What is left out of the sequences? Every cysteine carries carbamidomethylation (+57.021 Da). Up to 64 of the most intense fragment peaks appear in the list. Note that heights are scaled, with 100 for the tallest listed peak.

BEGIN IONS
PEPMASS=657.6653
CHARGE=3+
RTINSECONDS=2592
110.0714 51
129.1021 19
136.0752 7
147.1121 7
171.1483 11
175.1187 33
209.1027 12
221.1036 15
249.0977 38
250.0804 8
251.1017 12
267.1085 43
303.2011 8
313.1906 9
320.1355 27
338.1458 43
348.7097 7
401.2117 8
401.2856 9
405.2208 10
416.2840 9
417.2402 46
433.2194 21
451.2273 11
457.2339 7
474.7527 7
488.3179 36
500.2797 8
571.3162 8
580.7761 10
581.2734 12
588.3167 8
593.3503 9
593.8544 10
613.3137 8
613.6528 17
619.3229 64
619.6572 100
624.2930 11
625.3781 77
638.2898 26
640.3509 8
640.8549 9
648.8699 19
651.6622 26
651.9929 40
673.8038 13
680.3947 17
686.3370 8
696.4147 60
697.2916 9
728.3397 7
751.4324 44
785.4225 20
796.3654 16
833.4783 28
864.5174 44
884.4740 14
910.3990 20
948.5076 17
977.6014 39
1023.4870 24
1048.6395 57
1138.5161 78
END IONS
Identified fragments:
175.1187  y1+ +R
401.2856  y3+ +LL
488.3179  y4+ +S
625.3781  y5+ +H
313.1906  y5++
696.4147  y6+ +A
348.7097  y6++
833.4783  y7+ +H
417.2402  y7++
948.5076  y8+ +D
474.7527  y8++
588.3167  y10++ +NL
619.3229  y15+++
697.2916  b5+
796.3654  b6+ +V
910.3990  b7+ +N
1023.4870  b8+ +L
1138.5161  b9+ +D
638.2898  b10++ +H
673.8038  b11++ +A
251.1017  a2+
651.6622  parent-H2O+++
651.9929  parent-NH3+++
209.1027  internal-HA
110.0714  immonium H
136.0752  immonium Y
619.6572  y15+++ M+1
ID: DYRDFVNLDHAHSLLR
Confidence in the match: 99%
Mods: none
Molecular formula: C87H131N27O26
Precursor error: -0.9 ppm
Share of listed intensity explained: 56%
Protein's organism: Homo sapiens

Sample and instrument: The sample was sourced from Homo sapiens. Fragmentation | HCD.